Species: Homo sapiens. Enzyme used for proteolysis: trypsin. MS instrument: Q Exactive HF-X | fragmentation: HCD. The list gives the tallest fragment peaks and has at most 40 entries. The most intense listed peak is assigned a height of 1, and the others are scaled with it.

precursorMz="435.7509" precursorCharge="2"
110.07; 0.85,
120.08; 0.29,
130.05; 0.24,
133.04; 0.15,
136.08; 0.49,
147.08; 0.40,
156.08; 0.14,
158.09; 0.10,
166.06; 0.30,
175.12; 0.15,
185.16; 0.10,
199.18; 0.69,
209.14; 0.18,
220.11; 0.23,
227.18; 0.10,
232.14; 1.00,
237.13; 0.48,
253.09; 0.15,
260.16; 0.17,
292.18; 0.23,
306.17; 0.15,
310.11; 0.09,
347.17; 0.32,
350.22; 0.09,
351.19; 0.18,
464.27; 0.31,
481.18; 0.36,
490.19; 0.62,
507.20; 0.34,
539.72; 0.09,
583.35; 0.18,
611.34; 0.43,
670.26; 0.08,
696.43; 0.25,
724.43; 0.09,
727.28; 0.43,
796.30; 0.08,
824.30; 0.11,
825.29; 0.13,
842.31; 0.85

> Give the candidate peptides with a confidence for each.
RGHLFLQ - 90%

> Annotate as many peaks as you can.
Imm-H = 110.07, b5 = 611.34, y1 = 147.08, b4 = 464.27, Imm-F = 120.08, a6 = 696.43, y1-NH3 = 130.05, b3 = 351.19, a5 = 583.35, y2 = 260.16, b5²⁺ = 306.17, b6 = 724.43

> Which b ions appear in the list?
b3, b4, b5 and b6.

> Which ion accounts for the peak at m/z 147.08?
m/z 147.08 = y1; the last residue (Q), charge 1+.

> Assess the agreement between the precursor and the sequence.
The error is +0.1 ppm relative to the theoretical m/z of 435.7509.

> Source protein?
Complement C4-A (C4A, P0C0L4), residues 138 to 144 (other genes whose proteins hold it: 1).